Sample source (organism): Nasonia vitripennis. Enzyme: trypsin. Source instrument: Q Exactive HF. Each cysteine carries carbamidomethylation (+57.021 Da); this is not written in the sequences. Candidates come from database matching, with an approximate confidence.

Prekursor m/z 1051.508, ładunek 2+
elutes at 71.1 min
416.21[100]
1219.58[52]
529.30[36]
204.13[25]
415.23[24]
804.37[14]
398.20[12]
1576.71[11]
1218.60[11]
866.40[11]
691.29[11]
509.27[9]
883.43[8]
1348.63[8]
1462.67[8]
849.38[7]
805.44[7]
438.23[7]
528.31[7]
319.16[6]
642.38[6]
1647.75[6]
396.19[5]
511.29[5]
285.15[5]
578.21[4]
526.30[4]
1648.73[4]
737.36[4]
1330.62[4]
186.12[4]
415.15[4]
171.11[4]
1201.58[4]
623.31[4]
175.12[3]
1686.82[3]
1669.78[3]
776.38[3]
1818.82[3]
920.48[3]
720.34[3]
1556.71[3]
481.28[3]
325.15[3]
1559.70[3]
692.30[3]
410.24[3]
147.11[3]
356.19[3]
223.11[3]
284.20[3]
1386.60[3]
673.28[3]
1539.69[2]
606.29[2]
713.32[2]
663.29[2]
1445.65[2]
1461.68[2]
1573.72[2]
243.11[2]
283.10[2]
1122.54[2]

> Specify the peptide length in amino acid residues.
20 amino acid residues.

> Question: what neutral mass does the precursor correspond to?
2101.001 Da = 2 × (m/z − 1.00728).

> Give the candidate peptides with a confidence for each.
GLLGNANNEPSDDYILPN(deam)GK
Estimated confidence: almost certain, 99%

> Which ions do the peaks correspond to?
* 416.21 = y4
* 1219.58 = y11
* 529.30 = y5
* 204.13 = y2
* 398.20 = y4-H2O
* 1576.71 = y14
* 866.40 = b9-NH3
* 691.29 = internal PSDDYI
* 509.27 = b6-NH3
* 883.43 = b9
* 1348.63 = y12
* 1462.67 = y13
* 805.44 = y7
* 438.23 = b5-NH3
* 319.16 = y3
* 642.38 = y6
* 1647.75 = y15
* 285.15 = internal LGN
* 578.21 = internal PSDDY
* 526.30 = b6
* 737.36 = b8-NH3
* 1330.62 = y12-H2O
* 186.12 = y2-H2O
* 415.15 = internal PSDD
* 171.11 = b2
* 1201.58 = y11-H2O
* 623.31 = b7-NH3
* 1686.82 = b16
* 1669.78 = b16-NH3
* 1818.82 = y17
* 920.48 = y8
* 1556.71 = b15-NH3
* 1559.70 = y14-NH3
* 147.11 = y1
* 356.19 = internal LGNA
* 284.20 = b3
* 1445.65 = y13-NH3
* 1573.72 = b15
* 243.11 = internal GNA
* 1122.54 = y10

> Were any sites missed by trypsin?
Zero missed sites.

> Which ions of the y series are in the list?
y1, y2, y3, y4, y5, y6, y7, y8, y10, y11, y12, y13, y14, y15 and y17.